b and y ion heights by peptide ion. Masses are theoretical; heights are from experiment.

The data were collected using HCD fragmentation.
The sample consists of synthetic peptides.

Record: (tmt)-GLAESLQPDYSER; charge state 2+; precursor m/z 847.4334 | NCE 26
175.119	330	y(1)
287.192	110	b(1)
304.162	30	y(2)
391.194	50	y(3)
400.276	200	b(2)
471.313	140	b(3)
554.257	999	y(4)
600.355	270	b(4)
669.284	10	y(5)
687.387	140	b(5)
766.337	320	y(6)
800.472	210	b(6)
894.395	110	y(7)
928.530	609	b(7)
1007.479	50	y(8)
1094.511	180	y(9)
1140.610	539	b(9)
1223.554	90	y(10)
1294.591	140	y(11)
1303.673	40	b(10)
1390.705	20	b(11)
1407.675	40	y(12)
1519.748	100	b(12)

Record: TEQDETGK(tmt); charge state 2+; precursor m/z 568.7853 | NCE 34
231.098	410	b(2)
359.156	120	b(3)
376.276	190	y(1)
433.297	929	y(2)
453.740	180	y(6) 2+
474.183	80	b(4)
534.345	999	y(3)
663.387	310	y(4)
778.414	500	y(5)
906.473	140	y(6)

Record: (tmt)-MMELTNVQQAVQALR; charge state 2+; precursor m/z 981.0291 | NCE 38
175.119	799	y(1)
288.203	80	y(2)
361.211	999	b(1)
487.299	140	y(4)
492.251	470	b(2)
586.367	110	y(5)
621.294	879	b(3)
657.404	140	y(6)
734.378	390	b(4)
785.463	110	y(7)
835.426	260	b(5)
913.521	240	y(8)
949.468	799	b(6)
1012.590	120	y(9)
1048.537	260	b(7)
1126.633	170	y(10)
1176.595	120	b(8)
1227.680	220	y(11)
1304.654	60	b(9)
1340.765	160	y(12)
1375.691	60	b(10)
1469.807	100	y(13)
1600.848	80	y(14)
1602.818	60	b(12)

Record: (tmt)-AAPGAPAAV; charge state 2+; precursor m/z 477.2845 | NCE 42
118.086	130	y(1)
189.123	90	y(2)
301.207	210	b(1)
357.213	30	y(4)
372.244	430	b(2)
469.297	30	b(3)
526.319	519	b(4)
597.356	999	b(5)
694.409	20	b(6)
765.446	30	b(7)

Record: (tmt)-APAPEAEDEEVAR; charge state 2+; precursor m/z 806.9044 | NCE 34
175.119	160	y(1)
246.156	30	y(2)
301.207	999	b(1)
345.224	110	y(3)
398.260	50	b(2)
469.297	210	b(3)
474.267	90	y(4)
572.759	150	y(10) 2+
603.310	280	y(5)
608.278	10	y(11) 2+
656.804	40	y(12) 2+
695.393	60	b(5)
718.337	60	y(6)
766.430	30	b(6)
847.379	20	y(7)
895.472	40	b(7)
918.416	80	y(8)
1010.499	100	b(8)
1047.459	20	y(9)
1139.542	30	b(9)
1144.512	120	y(10)
1215.549	30	y(11)
1268.584	50	b(10)
1312.602	400	y(12)
1367.653	10	b(11)
1438.690	20	b(12)